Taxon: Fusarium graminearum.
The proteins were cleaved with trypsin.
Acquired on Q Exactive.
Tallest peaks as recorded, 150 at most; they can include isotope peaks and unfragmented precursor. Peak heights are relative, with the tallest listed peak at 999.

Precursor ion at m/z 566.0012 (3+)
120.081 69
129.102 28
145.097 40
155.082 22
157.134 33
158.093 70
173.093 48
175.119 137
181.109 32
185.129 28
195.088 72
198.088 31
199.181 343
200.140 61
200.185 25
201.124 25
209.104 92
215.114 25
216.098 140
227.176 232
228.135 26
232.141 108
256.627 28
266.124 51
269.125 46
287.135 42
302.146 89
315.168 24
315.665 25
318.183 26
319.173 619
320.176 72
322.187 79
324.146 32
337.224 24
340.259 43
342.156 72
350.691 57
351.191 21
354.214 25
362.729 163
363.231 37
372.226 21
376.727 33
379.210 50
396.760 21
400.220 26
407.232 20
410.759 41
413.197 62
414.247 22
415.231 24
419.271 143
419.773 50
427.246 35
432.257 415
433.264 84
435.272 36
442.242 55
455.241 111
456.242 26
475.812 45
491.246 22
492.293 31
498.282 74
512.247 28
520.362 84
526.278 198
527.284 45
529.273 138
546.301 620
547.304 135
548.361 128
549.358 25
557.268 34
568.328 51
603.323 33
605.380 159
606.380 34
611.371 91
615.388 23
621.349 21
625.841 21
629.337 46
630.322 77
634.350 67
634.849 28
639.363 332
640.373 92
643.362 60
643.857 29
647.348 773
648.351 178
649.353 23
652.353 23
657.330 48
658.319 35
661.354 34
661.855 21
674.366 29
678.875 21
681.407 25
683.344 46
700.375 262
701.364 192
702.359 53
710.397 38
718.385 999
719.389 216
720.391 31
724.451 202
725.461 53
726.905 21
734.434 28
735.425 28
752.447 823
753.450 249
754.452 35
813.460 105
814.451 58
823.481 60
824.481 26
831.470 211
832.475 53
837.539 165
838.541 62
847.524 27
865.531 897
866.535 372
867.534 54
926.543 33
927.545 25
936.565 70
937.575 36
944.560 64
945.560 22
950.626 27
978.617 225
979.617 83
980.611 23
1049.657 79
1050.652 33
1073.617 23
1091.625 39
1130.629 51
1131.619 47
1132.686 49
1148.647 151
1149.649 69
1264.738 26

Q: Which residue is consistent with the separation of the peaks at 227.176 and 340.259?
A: Gap of 113.083 observed, consistent with residue mass 113.084 for leucine or isoleucine (L/I).

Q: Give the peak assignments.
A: 120.081 [Imm-F], 145.097 [internal-AT-CO], 155.082 [internal-AT-H2O], 157.134 [internal-IA-CO], 158.093 [y1-NH3], 173.093 [internal-AT], 175.119 [y1], 181.109 [internal-AH-CO], 185.129 [internal-IA], 195.088 [internal-HG], 198.088 [internal-TN-H2O], 199.181 [a2], 200.140 [internal-NI-CO], 200.185 [a2 M+1], 201.124 [internal-IS], 209.104 [internal-AH], 215.114 [y2-NH3], 216.098 [internal-TN], 227.176 [b2], 228.135 [internal-NI], 232.141 [y2], 266.124 [internal-AHG], 269.125 [internal-ATN-H2O], 287.135 [internal-ATN], 302.146 [y3-NH3], 315.168 [internal-NIS], 315.665 [y6-NH3++], 318.183 [internal-GFL], 319.173 [y3], 320.176 [y3 M+1], 322.187 [internal-IAH], 340.259 [b3], 342.156 [internal-HGF], 350.691 [y7-H2O++], 351.191 [y7-H2O++ M+1], 376.727 [b7++], 379.210 [internal-IAHG], 400.220 [internal-IATN], 407.232 [y8-H2O++], 413.197 [internal-AHGF], 414.247 [y4-H2O], 415.231 [y4-NH3], 432.257 [y4], 433.264 [y4 M+1], 435.272 [internal-LIAH], 455.241 [internal-HGFL], 456.242 [internal-HGFL M+1], 520.362 [a5], 529.273 [y5-NH3], 546.301 [y5], 547.304 [y5 M+1], 548.361 [b5], 605.380 [b6], 606.380 [b6 M+1], 629.337 [y6-H2O], 630.322 [y6-NH3], 634.350 [y12-H2O++], 634.849 [y12-H2O++ M+1], 643.362 [y12++], 647.348 [y6], 648.351 [y6 M+1], 649.353 [y6 M+2], 678.875 [y13++], 700.375 [y7-H2O], 701.364 [y7-NH3], 718.385 [y7], 719.389 [y7 M+1], 720.391 [y7 M+2], 724.451 [a7], 725.461 [a7 M+1], 726.905 [y14-NH3++], 734.434 [b7-H2O], 752.447 [b7], 753.450 [b7 M+1], 754.452 [b7 M+2], 813.460 [y8-H2O], 814.451 [y8-NH3], 831.470 [y8], 832.475 [y8 M+1], 837.539 [a8], 838.541 [a8 M+1], 847.524 [b8-H2O], 865.531 [b8], 866.535 [b8 M+1], 867.534 [b8 M+2], 926.543 [y9-H2O], 927.545 [y9-H2O M+1], 944.560 [y9], 945.560 [y9 M+1], 950.626 [a9], 978.617 [b9], 979.617 [b9 M+1], 1049.657 [b10], 1050.652 [b10 M+1], 1073.617 [y10-H2O], 1091.625 [y10], 1130.629 [y11-H2O], 1132.686 [b11-H2O], 1148.647 [y11], 1149.649 [y11 M+1], 1264.738 [b12]

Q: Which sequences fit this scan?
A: LLIAHGFLIATNISGR
Estimated probability: 99%

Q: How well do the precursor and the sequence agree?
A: The mass error is -0.8 ppm, as the calculated m/z is 566.0017.

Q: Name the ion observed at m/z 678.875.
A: Identity of m/z 678.875: y13++ - the last 13 residues (AHGFLIATNISGR), charge 2+.

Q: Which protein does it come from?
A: Phosphogluconate dehydrogenase NAD-binding putative C-terminal domain-containing protein (FUG_LOCUS477306, A0A2H3G4T7, Gibberella zeae), residues 26 to 41.

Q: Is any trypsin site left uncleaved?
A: No missed sites.